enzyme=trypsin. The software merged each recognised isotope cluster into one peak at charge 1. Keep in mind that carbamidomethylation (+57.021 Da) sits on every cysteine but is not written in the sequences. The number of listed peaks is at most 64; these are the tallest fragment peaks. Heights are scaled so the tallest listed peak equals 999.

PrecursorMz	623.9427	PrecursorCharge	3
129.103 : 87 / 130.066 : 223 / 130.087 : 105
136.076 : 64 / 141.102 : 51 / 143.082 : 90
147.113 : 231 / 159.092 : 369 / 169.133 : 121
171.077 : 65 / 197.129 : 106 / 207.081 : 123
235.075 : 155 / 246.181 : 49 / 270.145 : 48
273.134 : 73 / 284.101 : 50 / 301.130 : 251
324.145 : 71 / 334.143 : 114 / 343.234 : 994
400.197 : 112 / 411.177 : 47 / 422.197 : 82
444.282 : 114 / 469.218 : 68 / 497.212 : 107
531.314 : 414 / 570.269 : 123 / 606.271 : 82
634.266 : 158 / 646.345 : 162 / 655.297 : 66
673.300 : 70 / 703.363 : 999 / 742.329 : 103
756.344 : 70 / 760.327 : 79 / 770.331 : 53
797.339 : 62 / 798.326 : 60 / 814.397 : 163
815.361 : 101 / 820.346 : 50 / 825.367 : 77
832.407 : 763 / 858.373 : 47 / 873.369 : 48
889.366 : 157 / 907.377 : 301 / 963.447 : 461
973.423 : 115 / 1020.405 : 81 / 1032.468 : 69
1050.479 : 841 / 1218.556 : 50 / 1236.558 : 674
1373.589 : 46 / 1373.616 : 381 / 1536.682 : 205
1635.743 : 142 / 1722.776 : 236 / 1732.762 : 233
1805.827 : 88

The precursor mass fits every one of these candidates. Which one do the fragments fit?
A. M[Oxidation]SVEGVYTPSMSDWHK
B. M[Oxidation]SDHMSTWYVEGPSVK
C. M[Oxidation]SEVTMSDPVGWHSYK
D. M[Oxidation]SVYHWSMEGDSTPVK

Selected: D, M[Oxidation]SVYHWSMEGDSTPVK.

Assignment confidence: 99%
Peak annotations:
129.103 y1-18
130.087 y1-17
136.076 Imm-Y
147.113 y1
159.092 Imm-W
169.133 internal PV-28
171.077 b2-64
197.129 internal PV
207.081 a2
235.075 b2
246.181 y2
270.145 b3-64
273.134 internal YH-28
301.130 internal YH
324.145 internal HW
334.143 b3
343.234 y3
400.197 internal VYH
411.177 internal HWS
444.282 y4
497.212 b4
531.314 y5
570.269 b5-64
606.271 a5
634.266 b5
646.345 y6
703.363 y7
756.344 b6-64
760.327 y13-17(2+)
814.397 y8-18
820.346 b6
832.407 y8
889.366 b7-18
907.377 b7
963.447 y9
1020.405 b8-18
1032.468 y10-18
1050.479 y10
1218.556 y11-18
1236.558 y11
1373.616 y12
1536.682 y13
1635.743 y14
1722.776 y15